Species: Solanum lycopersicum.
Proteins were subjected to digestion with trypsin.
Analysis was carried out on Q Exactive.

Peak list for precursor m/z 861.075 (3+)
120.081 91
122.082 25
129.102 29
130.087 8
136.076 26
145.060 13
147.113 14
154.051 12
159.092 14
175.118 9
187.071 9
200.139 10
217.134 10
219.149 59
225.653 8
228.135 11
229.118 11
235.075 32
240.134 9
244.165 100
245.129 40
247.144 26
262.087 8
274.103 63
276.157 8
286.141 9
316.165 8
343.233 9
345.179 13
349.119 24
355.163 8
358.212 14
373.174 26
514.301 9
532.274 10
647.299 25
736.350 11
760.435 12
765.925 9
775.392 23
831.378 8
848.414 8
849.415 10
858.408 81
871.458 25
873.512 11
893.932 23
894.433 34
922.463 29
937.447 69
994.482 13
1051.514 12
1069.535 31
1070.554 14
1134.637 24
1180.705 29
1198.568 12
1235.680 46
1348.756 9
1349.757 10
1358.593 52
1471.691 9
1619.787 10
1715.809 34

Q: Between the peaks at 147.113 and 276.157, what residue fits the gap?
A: Observed 129.044, residue mass 129.043, matched to glutamate (E).

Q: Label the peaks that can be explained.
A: 120.081 = immonium F | 858.408 = y13^2+ | 937.447 = y15^2+ | 219.149 = a2 | 1358.593 = y10 | 245.129 = internal PF | 894.433 = y14^2+ 13C | 1715.809 = y13 | 235.075 = internal SM[+15.9949] | 1069.535 = y8 | 922.463 = y7 | 129.102 = y1-18 | 247.144 = b2 | 647.299 = y5 | 349.119 = internal SM[+15.9949]N | 775.392 = y6 | 893.932 = y14^2+ | 358.212 = internal PFI | 147.113 = y1 | 1198.568 = y9 | 1051.514 = y8-18 | 736.350 = y11^2+ | 228.135 = internal NL | 217.134 = internal PF-28 | 849.415 = y13-18^2+ | 532.274 = y4 | 200.139 = internal NL-28 | 1471.691 = y11 | 262.087 = internal M[+15.9949]N | 316.165 = b3-18 | 130.087 = y1-17 | 276.157 = y2

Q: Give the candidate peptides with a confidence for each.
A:
1. VFSM[+15.9949]NLSAPFIC[+57.0215]EFFKDQQEK (confidence 99%)